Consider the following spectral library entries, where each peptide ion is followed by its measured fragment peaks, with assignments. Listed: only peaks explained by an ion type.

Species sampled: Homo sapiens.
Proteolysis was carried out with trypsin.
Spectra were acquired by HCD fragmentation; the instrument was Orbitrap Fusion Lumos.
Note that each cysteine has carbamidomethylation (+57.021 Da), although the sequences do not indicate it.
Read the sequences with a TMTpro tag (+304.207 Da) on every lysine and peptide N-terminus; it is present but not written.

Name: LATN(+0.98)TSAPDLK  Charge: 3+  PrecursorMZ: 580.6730
185.092[163] "internal PD-28";
199.071[71] "internal TN(+0.98)-18";
213.087[475] "internal PD";
217.082[66] "internal TN(+0.98)";
284.124[34] "internal APD";
305.214[164] "tag ion";
326.171[81] "internal PDL";
379.741[87] "y_4-18^2";
388.746[553] "y_4^2";
390.304[59] "a_1";
418.299[447] "b_1";
424.264[37] "y_5^2";
451.320[810] "y_1";
489.336[496] "b_2";
564.405[713] "y_2";
572.374[93] "b_3-18";
590.384[301] "b_3";
679.431[532] "y_3";
705.411[537] "b_4";
758.473[43] "y_4-18";
776.484[999] "y_4";
788.447[84] "b_5-18";
806.458[128] "b_5";
865.494[62] "a_6";
875.479[442] "b_6-18";
893.490[276] "b_6";
936.533[57] "a_7";
946.517[180] "b_7-18";
964.526[235] "b_7"
Confidence: almost certain, 99%

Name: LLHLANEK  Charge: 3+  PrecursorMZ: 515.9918
110.071[581] "imm. H";
157.133[16] "internal LA-28";
185.128[11] "internal LA";
223.155[26] "internal LH-28";
251.150[44] "internal LH";
305.214[67] "tag ion";
334.724[719] "b_3^2";
390.304[39] "a_1";
391.266[130] "b_4^2";
418.299[279] "b_1";
426.785[51] "b_5^2";
451.320[222] "y_1";
483.806[28] "b_6^2";
503.388[40] "a_2";
508.297[23] "y_6^2";
510.317[16] "precursor-17^3";
531.383[999] "b_2";
548.328[29] "b_7^2";
562.352[41] "y_2-18";
580.362[132] "y_2";
640.446[75] "a_3";
668.441[220] "b_3";
677.379[36] "y_3-17";
694.406[232] "y_3";
747.430[12] "y_4-18";
748.417[40] "y_4-17";
765.442[315] "y_4";
781.525[25] "b_4";
852.562[17] "b_5";
878.526[78] "y_5";
1015.585[16] "y_6"
Confidence: almost certain, 99%

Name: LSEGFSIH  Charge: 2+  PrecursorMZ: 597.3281
110.071[237] "imm. H";
120.081[113] "imm. F";
156.077[999] "y_1";
251.150[20] "y_2-18";
269.161[94] "y_2";
274.119[22] "internal GFS-18";
292.129[12] "internal GFS";
305.215[29] "tag ion";
356.193[53] "y_3";
390.304[28] "a_1";
418.299[134] "b_1";
487.320[12] "b_2-18";
505.331[50] "b_2";
560.283[31] "y_5";
588.325[20] "precursor-18^2";
606.379[19] "a_3";
616.363[14] "b_3-18";
634.374[123] "b_3";
673.385[14] "b_4-18";
691.395[243] "b_4";
776.357[25] "y_7";
810.469[96] "a_5";
838.463[244] "b_5";
897.501[82] "a_6";
907.485[254] "b_6-18";
925.495[490] "b_6";
1010.584[65] "a_7";
1020.569[91] "b_7-18";
1038.580[79] "b_7"
Confidence: almost certain, 99%

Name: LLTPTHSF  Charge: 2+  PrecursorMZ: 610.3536
110.071[999] "imm. H";
166.086[33] "y_1";
171.113[43] "internal TP-28";
181.097[21] "internal TP-18";
199.107[29] "internal TP";
225.098[167] "internal HS";
239.114[21] "internal TH";
253.118[58] "y_2";
305.214[50] "tag ion";
318.156[30] "internal PTH-18";
336.167[39] "internal PTH";
372.166[186] "y_3-18";
390.177[239] "y_3";
390.304[69] "a_1";
418.299[288] "b_1";
423.199[34] "internal PTHS";
475.293[92] "b_6-18^2";
484.298[125] "b_6^2";
491.225[22] "y_4";
503.388[24] "a_2";
518.809[61] "b_7-18^2";
527.814[160] "b_7^2";
531.383[389] "b_2";
570.266[66] "y_5-18";
588.277[157] "y_5";
601.349[178] "precursor-18^2";
604.435[41] "a_3";
614.420[155] "b_3-18";
632.430[876] "b_3";
689.325[33] "y_6";
802.535[114] "a_5";
812.520[328] "b_5-18";
830.530[776] "b_5"
Confidence: almost certain, 99%

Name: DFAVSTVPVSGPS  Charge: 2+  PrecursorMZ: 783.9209
155.082[55] "internal GP";
169.134[206] "internal VP-28";
185.092[51] "y_2-18";
197.129[135] "internal VP";
203.103[999] "y_2";
242.114[121] "y_3-18";
260.124[200] "y_3";
266.150[34] "internal PVS-18";
284.161[174] "internal PVS";
305.215[59] "tag ion";
329.146[78] "y_4-18";
341.182[145] "internal PVSG";
347.156[245] "y_4";
420.242[155] "b_1";
525.267[69] "y_6-18";
543.278[537] "y_6";
567.310[163] "b_2";
610.354[49] "a_3";
638.348[601] "b_3";
709.422[46] "a_4";
737.416[519] "b_4";
806.438[117] "b_5-18";
824.448[206] "b_5";
897.501[66] "a_6";
907.485[718] "b_6-18";
925.496[380] "b_6";
996.569[113] "a_7";
1006.553[466] "b_7-18";
1024.564[330] "b_7";
1220.686[62] "b_9"
Confidence: almost certain, 99%